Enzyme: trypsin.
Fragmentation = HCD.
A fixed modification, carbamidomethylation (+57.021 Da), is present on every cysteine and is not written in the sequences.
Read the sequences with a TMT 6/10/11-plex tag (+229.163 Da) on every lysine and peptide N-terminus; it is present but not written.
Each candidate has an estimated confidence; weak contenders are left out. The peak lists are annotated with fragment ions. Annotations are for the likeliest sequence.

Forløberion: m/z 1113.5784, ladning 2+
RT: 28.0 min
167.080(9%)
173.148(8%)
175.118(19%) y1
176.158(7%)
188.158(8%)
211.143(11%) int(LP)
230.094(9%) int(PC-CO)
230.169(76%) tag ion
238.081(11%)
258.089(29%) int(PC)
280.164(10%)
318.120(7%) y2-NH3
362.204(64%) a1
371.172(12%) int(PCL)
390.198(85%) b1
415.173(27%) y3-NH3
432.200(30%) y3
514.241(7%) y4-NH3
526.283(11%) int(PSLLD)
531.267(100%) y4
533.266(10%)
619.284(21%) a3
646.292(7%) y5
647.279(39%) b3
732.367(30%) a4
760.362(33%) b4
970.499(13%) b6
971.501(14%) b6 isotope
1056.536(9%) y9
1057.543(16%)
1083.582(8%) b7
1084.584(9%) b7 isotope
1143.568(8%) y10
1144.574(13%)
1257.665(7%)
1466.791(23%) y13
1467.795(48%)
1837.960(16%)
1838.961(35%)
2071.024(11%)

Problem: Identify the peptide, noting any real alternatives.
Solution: CPCLPLLSPSLLDVPCR (very high, 99%)

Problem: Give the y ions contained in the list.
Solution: y1, y3, y4, y5, y9, y10 and y13.

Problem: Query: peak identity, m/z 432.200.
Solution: Ion: y3. m/z: 432.200. Corresponds to the last 3 residues (PCR), charge 1+.